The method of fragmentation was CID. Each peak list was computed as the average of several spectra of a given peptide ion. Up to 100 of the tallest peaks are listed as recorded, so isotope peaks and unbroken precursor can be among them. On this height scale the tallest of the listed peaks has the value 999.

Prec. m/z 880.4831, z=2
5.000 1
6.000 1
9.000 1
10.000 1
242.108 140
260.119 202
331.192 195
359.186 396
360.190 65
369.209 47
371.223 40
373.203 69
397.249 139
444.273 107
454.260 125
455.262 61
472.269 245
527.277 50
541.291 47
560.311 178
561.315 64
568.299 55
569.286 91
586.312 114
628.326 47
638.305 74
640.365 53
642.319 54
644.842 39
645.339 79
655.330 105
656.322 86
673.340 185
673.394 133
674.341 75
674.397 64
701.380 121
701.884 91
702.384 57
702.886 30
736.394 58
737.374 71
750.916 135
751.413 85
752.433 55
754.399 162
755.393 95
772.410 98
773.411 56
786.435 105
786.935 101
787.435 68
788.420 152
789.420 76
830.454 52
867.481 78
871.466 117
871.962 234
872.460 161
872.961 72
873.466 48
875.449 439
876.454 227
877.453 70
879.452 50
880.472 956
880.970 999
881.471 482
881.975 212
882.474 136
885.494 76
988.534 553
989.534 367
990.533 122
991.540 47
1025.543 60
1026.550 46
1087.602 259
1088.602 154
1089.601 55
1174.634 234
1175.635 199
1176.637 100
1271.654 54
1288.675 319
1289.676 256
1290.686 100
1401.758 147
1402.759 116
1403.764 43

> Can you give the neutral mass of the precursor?
In daltons, 1758.952, from (m/z − 1.00728) × 2.

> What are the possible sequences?
1. TSAVLNSVLSDIYHLK	99%

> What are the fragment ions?
242.108 -> b3-H2O, 260.119 -> b3, 331.192 -> a4, 359.186 -> b4, 360.190 -> b4 isotope, 371.223 -> int(SAVL), 397.249 -> y3, 444.273 -> a5, 454.260 -> b5-H2O, 455.262 -> b5-H2O isotope, 472.269 -> b5, 560.311 -> y4, 561.315 -> y4 isotope, 568.299 -> b6-H2O, 569.286 -> b6-NH3, 586.312 -> b6, 644.842 -> y11(2+), 645.339 -> a7, 655.330 -> b7-H2O, 656.322 -> b7-NH3, 673.340 -> b7, 673.394 -> y5, 674.341 -> b7 isotope, 674.397 -> y5 isotope, 701.380 -> y12(2+), 701.884 -> y12(2+) isotope, 702.384 -> y12(2+) 2nd isotope, 702.886 -> y12(2+) 3rd isotope, 750.916 -> y13(2+), 751.413 -> y13(2+) isotope, 754.399 -> b8-H2O, 755.393 -> b8-NH3, 772.410 -> b8, 773.411 -> b8 isotope, 786.435 -> y14(2+), 786.935 -> y14(2+) isotope, 787.435 -> y14(2+) 2nd isotope, 788.420 -> y6, 789.420 -> y6 isotope, 867.481 -> b9-H2O, 871.466 -> p-H2O(2+), 871.962 -> p-NH3(2+), 872.460 -> p-NH3(2+) isotope, 872.961 -> p-NH3(2+) 2nd isotope, 873.466 -> p-NH3(2+) 3rd isotope, 875.449 -> y7, 876.454 -> y7 isotope, 877.453 -> y7 2nd isotope, 880.472 -> p(2+), 880.970 -> p(2+) isotope, 881.471 -> p(2+) 2nd isotope, 881.975 -> p(2+) 3rd isotope, 885.494 -> b9, 988.534 -> y8, 989.534 -> y8 isotope, 990.533 -> y8 2nd isotope, 991.540 -> y8 3rd isotope, 1087.602 -> y9, 1088.602 -> y9 isotope, 1089.601 -> y9 2nd isotope, 1174.634 -> y10, 1175.635 -> y10 isotope, 1176.637 -> y10 2nd isotope, 1271.654 -> y11-NH3, 1288.675 -> y11, 1289.676 -> y11 isotope, 1290.686 -> y11 2nd isotope, 1401.758 -> y12, 1402.759 -> y12 isotope, 1403.764 -> y12 2nd isotope

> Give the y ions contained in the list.
y3, y4, y5, y6, y7, y8, y9, y10, y11, y12, y13 and y14.

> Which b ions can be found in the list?
b3, b4, b5, b6, b7, b8 and b9.

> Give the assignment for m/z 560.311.
m/z 560.311: y4, the last 4 residues (YHLK), charge 1+.